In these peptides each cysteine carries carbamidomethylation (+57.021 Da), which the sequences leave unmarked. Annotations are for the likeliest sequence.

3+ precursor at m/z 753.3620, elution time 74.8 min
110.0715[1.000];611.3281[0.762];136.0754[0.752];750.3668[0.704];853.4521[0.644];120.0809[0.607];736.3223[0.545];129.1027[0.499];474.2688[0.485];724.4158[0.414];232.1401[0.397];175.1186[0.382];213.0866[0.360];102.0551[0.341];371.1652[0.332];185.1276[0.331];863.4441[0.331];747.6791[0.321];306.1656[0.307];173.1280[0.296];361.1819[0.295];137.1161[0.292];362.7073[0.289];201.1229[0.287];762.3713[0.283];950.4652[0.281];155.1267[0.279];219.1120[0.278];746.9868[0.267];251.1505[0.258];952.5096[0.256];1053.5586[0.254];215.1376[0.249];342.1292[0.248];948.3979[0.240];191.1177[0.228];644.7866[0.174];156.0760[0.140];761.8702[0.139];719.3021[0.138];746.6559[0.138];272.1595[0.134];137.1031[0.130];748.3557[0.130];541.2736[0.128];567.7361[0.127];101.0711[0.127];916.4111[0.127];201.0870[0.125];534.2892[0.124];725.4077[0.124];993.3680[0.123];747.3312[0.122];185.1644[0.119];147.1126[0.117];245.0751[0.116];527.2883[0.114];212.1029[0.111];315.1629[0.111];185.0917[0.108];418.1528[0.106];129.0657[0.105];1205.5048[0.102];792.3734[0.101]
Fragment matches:
| m/z | ion |
|---|---|
| 175.12 | y1+ |
| 232.14 | y2+ |
| 361.18 | y3+ |
| 474.27 | y4+ |
| 611.33 | y5+ |
| 306.17 | y5++ |
| 724.42 | y6+ |
| 362.71 | y6++ |
| 853.45 | y7+ |
| 952.51 | y8+ |
| 1053.56 | y9+ |
| 527.29 | y9++ |
| 761.87 | y14++ |
| 315.16 | b3+ |
| 736.32 | b7+ |
| 948.40 | b9+ |
| 567.74 | b11++ |
| 1205.50 | b12+ |
| 719.30 | b7-NH3+ |
| 644.79 | b13-H2O++ |
| 747.68 | p-NH3+++ |
| 101.07 | int. GA-CO |
| 129.07 | int. GA |
| 173.13 | int. TV-CO |
| 185.09 | int. PN[Deamidated]-CO |
| 201.12 | int. TV |
| 212.10 | int. NP |
| 213.09 | int. PN[Deamidated] |
| 245.08 | int. N[Deamidated]E |
| 251.15 | int. IH |
| 272.16 | int. ATV |
| 342.13 | int. PN[Deamidated]E |
| 102.06 | E immonium |
| 110.07 | H immonium |
| 136.08 | Y immonium |
Best hit: KGEGYSNPN[Deamidated]EGATVEIHLEGR (99%)
Elemental formula: C95H148N28O36
Precursor error: +1.4 ppm
Intensity explained: 61%
From protein: Peptidyl-prolyl cis-trans isomerase FKBP5 (FKBP5, Q13451)
Observed mass: 2257.064 Da

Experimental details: The sample analysed here came from Homo sapiens. The digesting enzyme was trypsin. Fragment ions were generated by HCD.